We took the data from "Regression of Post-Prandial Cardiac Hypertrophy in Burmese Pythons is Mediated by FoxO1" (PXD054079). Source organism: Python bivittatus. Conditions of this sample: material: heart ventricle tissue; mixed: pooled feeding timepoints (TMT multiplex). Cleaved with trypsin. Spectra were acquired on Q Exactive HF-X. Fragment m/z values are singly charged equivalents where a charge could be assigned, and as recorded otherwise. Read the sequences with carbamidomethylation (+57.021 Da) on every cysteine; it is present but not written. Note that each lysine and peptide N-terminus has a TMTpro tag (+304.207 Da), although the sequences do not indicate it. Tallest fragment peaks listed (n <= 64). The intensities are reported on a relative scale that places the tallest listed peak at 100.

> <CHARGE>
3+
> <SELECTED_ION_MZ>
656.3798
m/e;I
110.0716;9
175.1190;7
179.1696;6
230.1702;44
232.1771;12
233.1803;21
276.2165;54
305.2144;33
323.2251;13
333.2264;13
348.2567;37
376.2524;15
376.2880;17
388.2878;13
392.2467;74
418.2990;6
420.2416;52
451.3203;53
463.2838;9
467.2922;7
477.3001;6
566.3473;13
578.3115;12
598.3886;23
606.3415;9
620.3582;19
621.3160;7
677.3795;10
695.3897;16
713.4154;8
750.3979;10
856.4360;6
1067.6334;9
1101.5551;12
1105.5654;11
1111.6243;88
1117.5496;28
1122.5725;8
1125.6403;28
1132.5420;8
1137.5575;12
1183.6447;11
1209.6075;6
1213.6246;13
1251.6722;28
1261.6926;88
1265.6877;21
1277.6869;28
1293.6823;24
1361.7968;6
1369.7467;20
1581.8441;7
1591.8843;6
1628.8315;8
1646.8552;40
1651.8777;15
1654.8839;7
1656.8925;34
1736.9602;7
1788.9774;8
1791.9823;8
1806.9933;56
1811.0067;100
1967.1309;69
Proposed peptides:
* ATESEKDFK (probable)
Theoretical neutral mass: 1966.1193 Da; Mass error: -0.9 ppm; Explained intensity: 20%; Neutral mass: 1966.118 Da; Order not shown by the fragments: S4-K6
Labelled peaks:
m/z 451.32: y1
m/z 598.39: y2
m/z 713.42: y3
m/z 1361.80: y6
m/z 1591.88: y8
m/z 376.25: b1
m/z 477.30: b2
m/z 606.34: b3
m/z 1369.75: b7
m/z 750.40: b8-NH3(2+)
m/z 348.26: a1
m/z 1967.13: p
m/z 305.21: tag ion